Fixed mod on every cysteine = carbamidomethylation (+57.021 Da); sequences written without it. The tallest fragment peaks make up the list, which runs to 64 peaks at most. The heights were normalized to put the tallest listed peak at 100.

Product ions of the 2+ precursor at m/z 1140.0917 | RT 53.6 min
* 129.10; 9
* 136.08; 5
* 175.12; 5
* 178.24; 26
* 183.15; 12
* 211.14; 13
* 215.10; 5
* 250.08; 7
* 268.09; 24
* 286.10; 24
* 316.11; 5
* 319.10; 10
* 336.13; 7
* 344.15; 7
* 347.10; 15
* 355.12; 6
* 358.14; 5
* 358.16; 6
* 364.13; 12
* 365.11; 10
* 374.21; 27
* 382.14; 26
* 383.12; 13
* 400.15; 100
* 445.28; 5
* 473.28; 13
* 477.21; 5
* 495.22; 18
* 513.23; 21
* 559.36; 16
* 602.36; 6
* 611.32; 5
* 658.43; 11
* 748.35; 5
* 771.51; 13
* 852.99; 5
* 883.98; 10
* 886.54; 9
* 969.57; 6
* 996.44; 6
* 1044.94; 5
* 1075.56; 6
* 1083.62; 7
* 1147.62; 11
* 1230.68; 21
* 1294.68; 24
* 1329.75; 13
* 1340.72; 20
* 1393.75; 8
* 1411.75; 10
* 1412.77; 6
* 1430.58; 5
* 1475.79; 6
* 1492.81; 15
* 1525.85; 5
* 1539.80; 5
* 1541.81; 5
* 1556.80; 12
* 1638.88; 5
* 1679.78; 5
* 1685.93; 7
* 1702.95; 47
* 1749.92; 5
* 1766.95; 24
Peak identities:
559.36: y5
658.43: y6 +V
771.51: y7 +I
886.54: y8 +D
1147.62: y10 +NM[+15.9949]
1294.68: y11 +F
1393.75: y12 +V
1556.80: y13 +Y
1766.95: y15 +PI
883.98: y15(2+)
286.10: b2 +[+42.0106]-EN
400.15: b3 +N
513.23: b4 +L
129.10: y1-H2O
969.57: y9-CH4SO
1083.62: y10-CH4SO
1230.68: y11-CH4SO
1329.75: y12-CH4SO
1492.81: y13-CH4SO
1539.80: y13-NH3
1702.95: y15-CH4SO
1749.92: y15-NH3
268.09: b2-H2O
382.14: b3-H2O
383.12: b3-NH3
495.22: b4-H2O
183.15: internal-LP-CO
211.14: internal-LP
374.21: internal-PIY
473.28: internal-PIYV
136.08: imm(Y)
Rank 1: [+42.0106]-ENNLPIYVFNM[+15.9949]DIVGNLKK [likely]

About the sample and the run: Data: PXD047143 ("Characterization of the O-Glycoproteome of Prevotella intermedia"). This sample is of Prevotella intermedia ATCC 25611 = DSM 20706 origin. Experimental condition: strain: ATCC 25611. The digestion used trypsin. Setup: Orbitrap Fusion Lumos, HCD.